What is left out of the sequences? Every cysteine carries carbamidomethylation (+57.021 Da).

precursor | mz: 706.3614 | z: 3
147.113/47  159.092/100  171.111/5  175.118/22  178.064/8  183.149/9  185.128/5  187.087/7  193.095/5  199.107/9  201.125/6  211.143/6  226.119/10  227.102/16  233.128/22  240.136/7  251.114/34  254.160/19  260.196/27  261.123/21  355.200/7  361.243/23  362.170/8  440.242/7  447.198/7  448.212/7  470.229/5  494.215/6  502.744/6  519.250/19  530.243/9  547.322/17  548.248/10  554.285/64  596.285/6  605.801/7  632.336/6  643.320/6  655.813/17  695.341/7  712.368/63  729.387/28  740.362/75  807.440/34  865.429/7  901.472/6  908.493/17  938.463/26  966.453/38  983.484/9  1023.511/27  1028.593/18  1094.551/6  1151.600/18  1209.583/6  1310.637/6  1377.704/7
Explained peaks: 147.11 (y1 +K) | 260.20 (y2 +L) | 361.24 (y3 +T) | 547.32 (y4 +W) | 807.44 (y6 +PY) | 908.49 (y7 +T) | 1023.51 (y8 +D) | 1151.60 (y9 +K) | 1377.70 (y11 +PE) | 254.16 (b2 +RP) | 440.24 (b3 +W) | 554.29 (b4 +N) | 740.36 (b5 +W) | 966.45 (b7 +PE) | 1094.55 (b8 +K) | 1209.58 (b9 +D) | 1310.64 (b10 +T) | 655.81 (b10++) | 362.17 (b5-NH3++) | 596.29 (b9-H2O++) | 695.34 (b11-H2O++) | 712.37 (a5) | 938.46 (a7) | 171.11 (internal TP-CO) | 199.11 (internal TP) | 227.10 (internal PE) | 233.13 (internal PY-CO) | 261.12 (internal PY) | 355.20 (internal PEK) | 548.25 (internal TPYW) | 159.09 (imm(W))
Plausible peptides: {"RPWNWPEKDTPYWTLK": "99%"}
Modifications: none; Formula: C102H141N25O25; Matched intensity: 74%; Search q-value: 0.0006; Species: Dreissena polymorpha

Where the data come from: The sample is from Dreissena polymorpha. The digesting enzyme was trypsin. These spectra were measured on Q Exactive HF.